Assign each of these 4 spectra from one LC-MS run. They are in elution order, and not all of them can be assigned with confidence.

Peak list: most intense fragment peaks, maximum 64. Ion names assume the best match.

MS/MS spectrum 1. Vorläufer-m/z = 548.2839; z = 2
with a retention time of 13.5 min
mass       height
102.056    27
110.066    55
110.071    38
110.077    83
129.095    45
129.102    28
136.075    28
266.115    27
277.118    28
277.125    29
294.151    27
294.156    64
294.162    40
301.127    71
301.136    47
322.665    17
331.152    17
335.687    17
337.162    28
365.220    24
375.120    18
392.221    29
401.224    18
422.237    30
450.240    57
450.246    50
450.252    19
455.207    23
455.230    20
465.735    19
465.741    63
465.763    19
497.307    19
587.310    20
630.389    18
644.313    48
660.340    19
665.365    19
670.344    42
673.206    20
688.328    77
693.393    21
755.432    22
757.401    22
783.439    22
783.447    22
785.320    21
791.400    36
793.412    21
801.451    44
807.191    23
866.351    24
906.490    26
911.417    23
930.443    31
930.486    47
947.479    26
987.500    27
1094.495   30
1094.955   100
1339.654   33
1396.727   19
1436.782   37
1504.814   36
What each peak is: none made
Shortlist: no confident match

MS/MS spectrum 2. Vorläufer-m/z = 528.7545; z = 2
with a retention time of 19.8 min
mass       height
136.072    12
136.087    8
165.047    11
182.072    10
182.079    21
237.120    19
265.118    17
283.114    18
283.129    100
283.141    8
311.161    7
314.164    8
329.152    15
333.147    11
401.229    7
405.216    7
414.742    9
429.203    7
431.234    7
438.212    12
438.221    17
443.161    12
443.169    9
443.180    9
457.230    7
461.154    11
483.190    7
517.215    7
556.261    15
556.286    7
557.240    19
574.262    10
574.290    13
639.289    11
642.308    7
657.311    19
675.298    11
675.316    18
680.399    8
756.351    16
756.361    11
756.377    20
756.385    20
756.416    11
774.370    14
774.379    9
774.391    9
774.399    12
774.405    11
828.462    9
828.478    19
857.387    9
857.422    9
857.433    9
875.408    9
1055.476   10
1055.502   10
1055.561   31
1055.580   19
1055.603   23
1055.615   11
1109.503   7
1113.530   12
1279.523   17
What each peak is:
182.08: y1 +Y
283.13: y2 +T
574.26: b5
675.32: b6 +T
774.38: b7 +V
875.41: b8 +T
265.12: y2-H2O
443.17: b4-H2O
556.26: b5-H2O
557.24: b5-NH3
657.31: b6-H2O
756.38: b7-H2O
857.42: b8-H2O
Shortlist:
  QMSNITVTY, probability 90%

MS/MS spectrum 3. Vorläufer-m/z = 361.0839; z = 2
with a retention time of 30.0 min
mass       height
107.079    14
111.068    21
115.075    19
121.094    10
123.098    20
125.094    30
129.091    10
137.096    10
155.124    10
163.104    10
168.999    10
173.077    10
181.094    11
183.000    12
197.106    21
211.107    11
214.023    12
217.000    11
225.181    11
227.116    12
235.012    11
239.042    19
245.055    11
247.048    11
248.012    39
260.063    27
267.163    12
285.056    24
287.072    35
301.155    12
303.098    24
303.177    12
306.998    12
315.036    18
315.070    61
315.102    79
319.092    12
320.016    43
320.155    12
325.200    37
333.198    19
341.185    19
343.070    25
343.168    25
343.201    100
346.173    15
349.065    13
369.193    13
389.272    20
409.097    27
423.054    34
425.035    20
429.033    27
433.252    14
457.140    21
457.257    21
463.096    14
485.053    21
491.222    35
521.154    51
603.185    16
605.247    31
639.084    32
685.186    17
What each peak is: none made
Shortlist: unidentified

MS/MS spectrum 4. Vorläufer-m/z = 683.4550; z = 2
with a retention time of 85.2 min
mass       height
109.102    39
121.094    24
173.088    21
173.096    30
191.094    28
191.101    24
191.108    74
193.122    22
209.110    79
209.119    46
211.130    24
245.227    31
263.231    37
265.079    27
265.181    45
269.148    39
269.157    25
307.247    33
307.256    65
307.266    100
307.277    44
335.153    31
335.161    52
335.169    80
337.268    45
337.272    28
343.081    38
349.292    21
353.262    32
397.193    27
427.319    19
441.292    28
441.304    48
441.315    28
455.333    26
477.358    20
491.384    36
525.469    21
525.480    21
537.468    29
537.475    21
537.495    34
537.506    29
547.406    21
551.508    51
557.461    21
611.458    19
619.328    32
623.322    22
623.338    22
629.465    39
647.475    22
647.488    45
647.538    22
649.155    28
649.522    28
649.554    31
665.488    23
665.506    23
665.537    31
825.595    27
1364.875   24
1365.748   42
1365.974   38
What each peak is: none made
Shortlist: unassigned

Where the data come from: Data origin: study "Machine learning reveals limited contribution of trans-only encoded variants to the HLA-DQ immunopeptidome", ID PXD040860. The sample comes from Homo sapiens. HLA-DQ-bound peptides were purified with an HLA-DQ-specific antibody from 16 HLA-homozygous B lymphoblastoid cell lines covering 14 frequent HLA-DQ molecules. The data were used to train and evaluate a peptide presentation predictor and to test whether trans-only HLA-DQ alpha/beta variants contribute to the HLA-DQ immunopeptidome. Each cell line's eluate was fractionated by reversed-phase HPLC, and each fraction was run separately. Conditions of this sample: run type: fraction series; strain: IHW09031; material: HLA-homozygous B lymphoblastoid cells; medium: RPMI with 15% fetal bovine serum and sodium pyruvate; extract: HLA-DQ-bound peptides (SPVL3 antibody affinity eluate); fraction: RP-HPLC fraction 20. The workflow contained no protease digestion step. Which instrument? TripleTOF 5600.